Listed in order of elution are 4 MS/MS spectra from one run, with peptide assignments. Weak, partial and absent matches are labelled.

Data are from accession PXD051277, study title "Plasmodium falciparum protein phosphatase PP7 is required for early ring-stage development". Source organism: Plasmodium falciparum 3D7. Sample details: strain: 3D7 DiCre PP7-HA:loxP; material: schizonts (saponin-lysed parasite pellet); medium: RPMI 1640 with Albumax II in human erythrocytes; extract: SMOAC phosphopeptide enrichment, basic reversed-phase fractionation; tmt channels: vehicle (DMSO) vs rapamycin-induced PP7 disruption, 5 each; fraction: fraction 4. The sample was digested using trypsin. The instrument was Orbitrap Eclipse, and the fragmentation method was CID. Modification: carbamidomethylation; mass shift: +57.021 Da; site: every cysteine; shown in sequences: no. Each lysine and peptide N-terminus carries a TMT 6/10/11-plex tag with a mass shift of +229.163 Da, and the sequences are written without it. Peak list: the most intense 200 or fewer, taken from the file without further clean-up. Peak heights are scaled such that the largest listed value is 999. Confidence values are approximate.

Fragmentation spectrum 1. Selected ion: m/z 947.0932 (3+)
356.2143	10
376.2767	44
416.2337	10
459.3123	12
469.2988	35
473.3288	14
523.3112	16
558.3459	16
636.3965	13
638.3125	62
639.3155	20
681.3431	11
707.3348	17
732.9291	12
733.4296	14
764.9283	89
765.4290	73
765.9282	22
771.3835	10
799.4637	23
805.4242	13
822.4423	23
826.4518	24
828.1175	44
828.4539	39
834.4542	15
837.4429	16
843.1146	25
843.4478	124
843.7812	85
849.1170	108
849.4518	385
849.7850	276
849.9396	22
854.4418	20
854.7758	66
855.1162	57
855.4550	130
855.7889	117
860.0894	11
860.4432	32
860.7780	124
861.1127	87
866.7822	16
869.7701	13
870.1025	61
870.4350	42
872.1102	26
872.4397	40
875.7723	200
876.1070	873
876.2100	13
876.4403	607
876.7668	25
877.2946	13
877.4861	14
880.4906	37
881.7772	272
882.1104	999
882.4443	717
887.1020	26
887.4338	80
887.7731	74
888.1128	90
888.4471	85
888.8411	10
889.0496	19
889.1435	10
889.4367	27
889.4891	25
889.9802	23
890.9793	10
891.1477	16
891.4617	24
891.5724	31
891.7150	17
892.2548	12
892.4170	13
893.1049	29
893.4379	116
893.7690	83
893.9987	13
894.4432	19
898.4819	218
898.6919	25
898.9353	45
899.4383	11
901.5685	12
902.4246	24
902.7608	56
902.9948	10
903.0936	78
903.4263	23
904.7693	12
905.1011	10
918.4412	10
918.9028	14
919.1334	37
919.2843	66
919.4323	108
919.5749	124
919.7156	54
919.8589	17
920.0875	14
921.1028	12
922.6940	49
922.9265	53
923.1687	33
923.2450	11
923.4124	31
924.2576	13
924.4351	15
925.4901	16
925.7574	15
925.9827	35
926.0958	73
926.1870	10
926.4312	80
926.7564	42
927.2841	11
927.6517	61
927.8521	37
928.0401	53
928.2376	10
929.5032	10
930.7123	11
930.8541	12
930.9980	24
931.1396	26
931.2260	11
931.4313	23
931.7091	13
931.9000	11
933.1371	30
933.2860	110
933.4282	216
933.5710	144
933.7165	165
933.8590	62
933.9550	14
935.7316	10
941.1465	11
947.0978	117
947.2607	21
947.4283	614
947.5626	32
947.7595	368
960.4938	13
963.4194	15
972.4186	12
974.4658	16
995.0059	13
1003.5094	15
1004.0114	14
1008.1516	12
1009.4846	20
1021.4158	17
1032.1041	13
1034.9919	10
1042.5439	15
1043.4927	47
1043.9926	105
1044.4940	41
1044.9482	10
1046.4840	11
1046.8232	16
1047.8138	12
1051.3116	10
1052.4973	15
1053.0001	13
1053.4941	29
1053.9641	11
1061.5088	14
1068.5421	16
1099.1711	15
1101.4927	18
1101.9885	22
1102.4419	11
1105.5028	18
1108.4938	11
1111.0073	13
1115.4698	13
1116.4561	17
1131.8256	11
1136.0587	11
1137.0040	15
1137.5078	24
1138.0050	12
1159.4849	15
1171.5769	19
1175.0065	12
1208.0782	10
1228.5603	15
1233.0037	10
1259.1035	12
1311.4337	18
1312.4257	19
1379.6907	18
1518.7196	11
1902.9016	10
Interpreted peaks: y1 at 376.2767; y2 at 523.3112; y3 at 636.3965; y4 at 799.4637; y6 at 1042.5439; y7 at 1171.5769; y8 2+ at 764.9283; y9 2+ at 822.4423; y11 2+ at 974.4658; y13 2+ at 1101.4927; y14 2+ at 1137.0040; b4 at 638.3125; b9 at 1311.4337; b14 2+ at 1102.4419; y2-CH4SO at 459.3123; y8-CH4SO 2+ at 732.9291; y11-H3PO4 2+ at 925.4901; y13-H3PO4 2+ at 1052.4973; b2-H3PO4 at 356.2143; b3-H3PO4 at 469.2988; b5-H2O at 707.3348; prec-CH4SO 3+ at 925.7574; prec 3+ at 947.0978; b4 M+1 at 639.3155; y8-CH4SO 2+ M+1 at 733.4296; y8 2+ M+1 at 765.4290; y8 2+ M+2 at 765.9282; y13-H3PO4 2+ M+1 at 1053.0001; y13-H3PO4 2+ M+2 at 1053.4941; y13 2+ M+1 at 1101.9885; y14 2+ M+1 at 1137.5078; y14 2+ M+2 at 1138.0050; b9 M+1 at 1312.4257
Matches:
1. GS(+79.97)IASS(+79.97)S(+79.97)HDKENEYIM(+15.99)K | low, 40%
2. GS(+79.97)IAS(+79.97)SS(+79.97)HDKENEYIM(+15.99)K | very low, 35%
3. GS(+79.97)IAS(+79.97)S(+79.97)SHDKENEYIM(+15.99)K | very low, 10%
4. something unlisted | very low, 15%
Taxon: Plasmodium falciparum

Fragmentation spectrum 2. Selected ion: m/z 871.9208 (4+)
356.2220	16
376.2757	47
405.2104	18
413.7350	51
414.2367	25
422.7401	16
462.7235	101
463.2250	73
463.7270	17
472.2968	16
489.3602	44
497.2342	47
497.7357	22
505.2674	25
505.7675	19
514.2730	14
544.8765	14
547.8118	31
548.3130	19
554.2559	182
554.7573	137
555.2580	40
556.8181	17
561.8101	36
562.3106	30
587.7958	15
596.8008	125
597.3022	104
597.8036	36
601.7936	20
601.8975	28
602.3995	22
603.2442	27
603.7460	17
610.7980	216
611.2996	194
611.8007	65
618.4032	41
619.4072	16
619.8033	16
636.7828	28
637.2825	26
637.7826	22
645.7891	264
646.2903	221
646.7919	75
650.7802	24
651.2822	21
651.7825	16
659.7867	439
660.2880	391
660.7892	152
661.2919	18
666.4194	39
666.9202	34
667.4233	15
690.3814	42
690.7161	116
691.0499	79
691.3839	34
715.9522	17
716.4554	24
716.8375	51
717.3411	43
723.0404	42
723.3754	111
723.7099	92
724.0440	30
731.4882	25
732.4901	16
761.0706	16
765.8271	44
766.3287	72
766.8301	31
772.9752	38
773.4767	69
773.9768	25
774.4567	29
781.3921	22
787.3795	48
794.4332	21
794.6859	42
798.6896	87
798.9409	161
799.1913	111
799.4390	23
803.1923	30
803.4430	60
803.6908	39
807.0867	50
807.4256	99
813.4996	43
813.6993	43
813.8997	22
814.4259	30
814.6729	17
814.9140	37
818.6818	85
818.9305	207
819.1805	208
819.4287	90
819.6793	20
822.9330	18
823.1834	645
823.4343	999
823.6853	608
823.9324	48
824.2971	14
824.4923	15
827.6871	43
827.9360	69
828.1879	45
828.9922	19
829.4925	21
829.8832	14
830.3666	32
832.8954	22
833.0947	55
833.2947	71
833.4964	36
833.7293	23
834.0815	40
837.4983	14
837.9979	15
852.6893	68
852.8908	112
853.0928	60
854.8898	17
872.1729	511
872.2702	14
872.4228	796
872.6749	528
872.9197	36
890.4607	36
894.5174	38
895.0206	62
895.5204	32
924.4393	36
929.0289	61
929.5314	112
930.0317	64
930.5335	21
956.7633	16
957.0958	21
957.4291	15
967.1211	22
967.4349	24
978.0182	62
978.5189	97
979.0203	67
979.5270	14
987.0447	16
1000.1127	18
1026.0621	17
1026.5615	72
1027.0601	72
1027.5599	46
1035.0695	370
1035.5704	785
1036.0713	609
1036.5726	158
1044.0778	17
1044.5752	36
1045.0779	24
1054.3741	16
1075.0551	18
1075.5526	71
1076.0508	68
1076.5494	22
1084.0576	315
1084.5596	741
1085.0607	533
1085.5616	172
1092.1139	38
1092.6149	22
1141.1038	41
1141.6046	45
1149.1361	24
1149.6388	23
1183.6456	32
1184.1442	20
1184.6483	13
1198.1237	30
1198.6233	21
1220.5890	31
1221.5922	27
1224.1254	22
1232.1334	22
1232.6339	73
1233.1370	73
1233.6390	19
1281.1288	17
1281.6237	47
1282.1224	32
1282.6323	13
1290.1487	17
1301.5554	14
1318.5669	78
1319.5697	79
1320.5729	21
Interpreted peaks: y1 at 376.2757; y2 at 489.3602; y3 at 618.4032; y4 at 731.4882; y5 2+ at 544.8765; y6 2+ at 601.8975; y7 2+ at 666.4194; y8 2+ at 715.9522; y9 2+ at 772.9752; y10 2+ at 837.4983; y11 2+ at 894.5174; y12 2+ at 978.0182; y14 2+ at 1084.0576; y14 3+ at 723.0404; y17 2+ at 1281.1288; b2 at 472.2968; b4 2+ at 405.2104; b5 at 924.4393; b5 2+ at 462.7235; b7 2+ at 603.2442; b8 at 1318.5669; b8 2+ at 659.7867; b10 2+ at 765.8271; y12-H3PO4 2+ at 929.0289; y14-H3PO4 2+ at 1035.0695; y14-H2O 2+ at 1075.0551; y14-NH3 2+ at 1075.5526; y17-H3PO4 2+ at 1232.1334; b4-H3PO4 2+ at 356.2220; b5-H3PO4 2+ at 413.7350; b6-H3PO4 2+ at 497.2342; b7-H3PO4 2+ at 554.2559; b8-H3PO4 at 1220.5890; b8-H3PO4 2+ at 610.7980; b8-H2O 2+ at 650.7802; b10-H3PO4 2+ at 716.8375; b5-H3PO4 2+ M+1 at 414.2367; b5 2+ M+1 at 463.2250; b5 2+ M+2 at 463.7270; b6-H3PO4 2+ M+1 at 497.7357; b7-H3PO4 2+ M+1 at 554.7573; b7-H3PO4 2+ M+2 at 555.2580; y6 2+ M+1 at 602.3995; b7 2+ M+1 at 603.7460; b8-H3PO4 2+ M+1 at 611.2996; b8-H3PO4 2+ M+2 at 611.8007; y3 M+1 at 619.4072; b8-H2O 2+ M+1 at 651.2822; b8-H2O 2+ M+2 at 651.7825; b8 2+ M+1 at 660.2880; b8 2+ M+2 at 660.7892; b8 2+ M+3 at 661.2919; y7 2+ M+1 at 666.9202; y7 2+ M+2 at 667.4233; y8 2+ M+1 at 716.4554; b10-H3PO4 2+ M+1 at 717.3411; y4 M+1 at 732.4901; b10 2+ M+1 at 766.3287; b10 2+ M+2 at 766.8301; y9 2+ M+1 at 773.4767; y9 2+ M+2 at 773.9768; y10 2+ M+1 at 837.9979; y11 2+ M+1 at 895.0206; y11 2+ M+2 at 895.5204; y12-H3PO4 2+ M+1 at 929.5314; y12-H3PO4 2+ M+2 at 930.0317; y12-H3PO4 2+ M+3 at 930.5335; y12 2+ M+1 at 978.5189; y12 2+ M+2 at 979.0203; y12 2+ M+3 at 979.5270; y14-H3PO4 2+ M+1 at 1035.5704; y14-H3PO4 2+ M+2 at 1036.0713; y14-H3PO4 2+ M+3 at 1036.5726; y14-NH3 2+ M+1 at 1076.0508; y14-NH3 2+ M+2 at 1076.5494; y14 2+ M+1 at 1084.5596; y14 2+ M+2 at 1085.0607; y14 2+ M+3 at 1085.5616; b8-H3PO4 M+1 at 1221.5922; y17 2+ M+1 at 1281.6237; y17 2+ M+2 at 1282.1224; y17 2+ M+3 at 1282.6323; b8 M+1 at 1319.5697; b8 M+2 at 1320.5729
Matches:
1. IERT(+79.97)DS(+79.97)NIPDS(+79.97)NENVENKIEIK | fairly high, 90%
Modified residues: phosphorylation on T4, phosphorylation on S6 and phosphorylation on S11; Theoretical neutral mass: 3483.6545 Da; Cleavages seen: 17 of 21; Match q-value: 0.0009; Taxon: Plasmodium falciparum

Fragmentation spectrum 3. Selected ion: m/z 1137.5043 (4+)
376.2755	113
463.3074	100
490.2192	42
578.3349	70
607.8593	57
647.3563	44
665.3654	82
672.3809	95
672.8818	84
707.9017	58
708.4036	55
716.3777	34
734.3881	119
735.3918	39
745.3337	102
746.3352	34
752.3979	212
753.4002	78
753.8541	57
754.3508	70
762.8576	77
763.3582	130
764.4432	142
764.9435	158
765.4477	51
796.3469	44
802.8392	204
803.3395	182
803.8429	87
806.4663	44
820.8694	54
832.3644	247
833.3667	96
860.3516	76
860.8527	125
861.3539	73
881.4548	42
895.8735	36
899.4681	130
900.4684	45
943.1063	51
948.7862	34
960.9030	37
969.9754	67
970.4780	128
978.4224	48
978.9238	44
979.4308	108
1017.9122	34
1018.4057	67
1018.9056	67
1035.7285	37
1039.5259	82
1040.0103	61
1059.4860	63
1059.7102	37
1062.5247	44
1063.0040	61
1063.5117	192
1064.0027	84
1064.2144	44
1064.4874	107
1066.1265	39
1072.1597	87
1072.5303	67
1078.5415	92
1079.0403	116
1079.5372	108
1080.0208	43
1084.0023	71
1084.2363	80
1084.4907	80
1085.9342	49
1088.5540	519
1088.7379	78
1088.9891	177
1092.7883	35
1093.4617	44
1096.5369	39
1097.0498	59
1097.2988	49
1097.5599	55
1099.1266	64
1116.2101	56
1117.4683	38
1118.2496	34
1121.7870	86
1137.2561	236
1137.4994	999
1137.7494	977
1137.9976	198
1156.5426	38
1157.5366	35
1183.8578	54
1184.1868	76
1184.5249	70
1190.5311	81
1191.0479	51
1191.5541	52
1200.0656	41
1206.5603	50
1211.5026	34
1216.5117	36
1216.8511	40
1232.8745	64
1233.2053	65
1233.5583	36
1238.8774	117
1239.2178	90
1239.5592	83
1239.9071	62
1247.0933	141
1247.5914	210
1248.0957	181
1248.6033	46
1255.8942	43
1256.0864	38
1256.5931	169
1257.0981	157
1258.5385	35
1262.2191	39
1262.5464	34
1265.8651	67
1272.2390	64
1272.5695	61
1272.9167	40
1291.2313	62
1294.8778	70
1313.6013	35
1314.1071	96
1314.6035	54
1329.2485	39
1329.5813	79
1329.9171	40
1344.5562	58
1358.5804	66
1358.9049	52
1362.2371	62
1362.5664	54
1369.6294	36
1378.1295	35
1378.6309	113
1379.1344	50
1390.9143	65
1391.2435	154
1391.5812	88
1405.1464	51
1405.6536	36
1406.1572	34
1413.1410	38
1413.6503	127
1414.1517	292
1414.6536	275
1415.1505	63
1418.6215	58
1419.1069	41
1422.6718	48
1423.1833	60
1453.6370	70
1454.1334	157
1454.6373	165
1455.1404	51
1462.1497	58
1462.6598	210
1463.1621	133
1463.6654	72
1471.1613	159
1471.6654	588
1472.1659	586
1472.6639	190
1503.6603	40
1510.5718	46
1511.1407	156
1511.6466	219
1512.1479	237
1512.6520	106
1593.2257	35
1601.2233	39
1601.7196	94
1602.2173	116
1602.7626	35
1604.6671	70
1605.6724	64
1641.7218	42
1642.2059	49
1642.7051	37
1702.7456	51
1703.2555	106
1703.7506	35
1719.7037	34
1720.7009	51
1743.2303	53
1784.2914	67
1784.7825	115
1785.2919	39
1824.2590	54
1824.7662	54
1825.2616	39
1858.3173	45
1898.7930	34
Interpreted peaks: y1 at 376.2755; y2 at 463.3074; y3 at 578.3349; y4 at 665.3654; y5 at 752.3979; y6 at 899.4681; y7 at 1062.5247; y9 at 1344.5562; y11 at 1604.6671; y11 2+ at 802.8392; y12 at 1719.7037; y12 2+ at 860.3516; y13 2+ at 895.8735; y15 2+ at 1017.9122; b7 2+ at 607.8593; b8 2+ at 672.3809; b9 2+ at 707.9017; b10 2+ at 764.4432; b13 2+ at 969.9754; b15 2+ at 1063.0040; b19 2+ at 1256.0864; b20 2+ at 1313.6013; b21 2+ at 1378.1295; b22 2+ at 1413.6503; b23 2+ at 1471.1613; b25 2+ at 1601.2233; y4-H2O at 647.3563; y5-H2O at 734.3881; y6-H2O at 881.4548; y11-H3PO4 2+ at 753.8541; b16-H3PO4 2+ at 1078.5415; b18-NH3 2+ at 1191.0479; b19-H2O 2+ at 1247.0933; b21-NH3 2+ at 1369.6294; b22-NH3 2+ at 1405.1464; b23-H2O 2+ at 1462.1497; b23-NH3 2+ at 1462.6598; b8 2+ M+1 at 672.8818; b9 2+ M+1 at 708.4036; y5-H2O M+1 at 735.3918; y5 M+1 at 753.4002; y11-H3PO4 2+ M+1 at 754.3508; b10 2+ M+1 at 764.9435; b10 2+ M+2 at 765.4477; y11 2+ M+1 at 803.3395; y11 2+ M+2 at 803.8429; y12 2+ M+1 at 860.8527; y12 2+ M+2 at 861.3539; y6 M+1 at 900.4684; b13 2+ M+1 at 970.4780; y15 2+ M+1 at 1018.4057; y15 2+ M+2 at 1018.9056; b15 2+ M+1 at 1063.5117; b16-H3PO4 2+ M+1 at 1079.0403; b16-H3PO4 2+ M+2 at 1079.5372; b18-NH3 2+ M+1 at 1191.5541; b19-H2O 2+ M+1 at 1247.5914; b19-H2O 2+ M+2 at 1248.0957; b19-H2O 2+ M+3 at 1248.6033; b19 2+ M+1 at 1256.5931; b19 2+ M+2 at 1257.0981; b20 2+ M+1 at 1314.1071; b20 2+ M+2 at 1314.6035; b21 2+ M+1 at 1378.6309; b21 2+ M+2 at 1379.1344; b22-NH3 2+ M+1 at 1405.6536; b22-NH3 2+ M+2 at 1406.1572; b22 2+ M+1 at 1414.1517; b22 2+ M+2 at 1414.6536; b22 2+ M+3 at 1415.1505; b23-NH3 2+ M+1 at 1463.1621; b23-NH3 2+ M+2 at 1463.6654; b23 2+ M+1 at 1471.6654; b23 2+ M+2 at 1472.1659; b23 2+ M+3 at 1472.6639; b25 2+ M+1 at 1601.7196; b25 2+ M+2 at 1602.2173; y11 M+1 at 1605.6724; y12 M+1 at 1720.7009
Matches:
1. LKDEGNVEALT(+79.97)DDGEEGSIDEADPYS(+79.97)DYFSSDSK at M+2 | medium, 75%
2. LKDEGNVEALTDDGEEGS(+79.97)IDEADPYS(+79.97)DYFSSDSK at M+2 | very low, 5%
3. LKDEGNVEALT(+79.97)DDGEEGSIDEADPYSDYFSS(+79.97)DSK at M+2 | very low, 5%
4. something unlisted | very low, 15%
Taxon: Plasmodium falciparum

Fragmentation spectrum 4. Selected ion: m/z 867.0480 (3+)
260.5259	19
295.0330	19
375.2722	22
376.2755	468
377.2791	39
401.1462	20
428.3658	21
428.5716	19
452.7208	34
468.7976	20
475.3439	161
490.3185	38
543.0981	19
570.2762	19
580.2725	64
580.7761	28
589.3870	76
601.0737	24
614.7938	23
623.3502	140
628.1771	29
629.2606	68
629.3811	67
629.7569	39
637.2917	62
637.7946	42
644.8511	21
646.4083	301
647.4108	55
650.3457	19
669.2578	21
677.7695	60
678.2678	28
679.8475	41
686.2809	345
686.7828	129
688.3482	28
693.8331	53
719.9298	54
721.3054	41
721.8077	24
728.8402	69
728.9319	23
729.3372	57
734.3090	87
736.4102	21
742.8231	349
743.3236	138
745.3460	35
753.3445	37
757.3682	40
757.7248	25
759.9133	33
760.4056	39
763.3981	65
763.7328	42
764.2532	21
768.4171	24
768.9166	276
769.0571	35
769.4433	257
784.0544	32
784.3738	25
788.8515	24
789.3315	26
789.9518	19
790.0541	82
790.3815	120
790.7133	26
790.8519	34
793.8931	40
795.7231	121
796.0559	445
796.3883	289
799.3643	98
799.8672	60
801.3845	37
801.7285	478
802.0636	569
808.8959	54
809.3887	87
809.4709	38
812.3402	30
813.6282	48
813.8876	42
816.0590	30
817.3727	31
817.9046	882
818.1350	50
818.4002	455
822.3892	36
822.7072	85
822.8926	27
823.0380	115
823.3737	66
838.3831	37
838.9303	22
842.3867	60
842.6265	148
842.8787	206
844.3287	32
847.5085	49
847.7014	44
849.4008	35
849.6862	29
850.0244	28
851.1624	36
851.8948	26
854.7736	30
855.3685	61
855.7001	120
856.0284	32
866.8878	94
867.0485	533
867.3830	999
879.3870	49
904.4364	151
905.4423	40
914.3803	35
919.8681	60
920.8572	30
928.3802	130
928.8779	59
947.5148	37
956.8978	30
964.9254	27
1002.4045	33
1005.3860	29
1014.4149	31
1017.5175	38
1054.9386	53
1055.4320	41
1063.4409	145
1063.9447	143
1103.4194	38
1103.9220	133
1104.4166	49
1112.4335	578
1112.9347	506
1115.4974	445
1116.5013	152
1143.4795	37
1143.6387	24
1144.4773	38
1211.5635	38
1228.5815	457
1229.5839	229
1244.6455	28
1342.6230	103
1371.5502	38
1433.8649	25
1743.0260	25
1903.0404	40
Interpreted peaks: y1 at 376.2755; y2 at 475.3439; y3 at 589.3870; y4 at 646.4083; y5 at 809.4709; y8 2+ at 629.2606; y9 at 1371.5502; y9 2+ at 686.2809; y10 2+ at 742.8231; y11 2+ at 799.3643; b4 at 688.3482; b6 at 1002.4045; b7 at 1115.4974; b8 at 1228.5815; b9 at 1342.6230; y4-NH3 at 629.3811; y8-H3PO4 2+ at 580.2725; y9-H3PO4 2+ at 637.2917; y9-NH3 2+ at 677.7695; y10-H3PO4 2+ at 693.8331; y10-NH3 2+ at 734.3090; y11-NH3 2+ at 790.8519; b5-H3PO4 at 757.3682; b6-H3PO4 at 904.4364; b7-H3PO4 at 1017.5175; b8-NH3 at 1211.5635; b9-H3PO4 at 1244.6455; prec 3+ at 867.0485; y1 M+1 at 377.2791; y8-H3PO4 2+ M+1 at 580.7761; y8 2+ M+1 at 629.7569; y9-H3PO4 2+ M+1 at 637.7946; y4 M+1 at 647.4108; y9-NH3 2+ M+1 at 678.2678; y9 2+ M+1 at 686.7828; y10 2+ M+1 at 743.3236; y11 2+ M+1 at 799.8672; prec 3+ M+1 at 867.3830; b6-H3PO4 M+1 at 905.4423; b7 M+1 at 1116.5013; b8 M+1 at 1229.5839
Matches:
1. TENNS(+79.97)FLLNNS(+79.97)S(+79.97)YGNVK | high, 98%
Modified residues: phosphorylation on S5, phosphorylation on S11 and phosphorylation on S12; Theoretical neutral mass: 2598.1211 Da; Cleavages seen: 10 of 16; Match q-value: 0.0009; Taxon: Plasmodium falciparum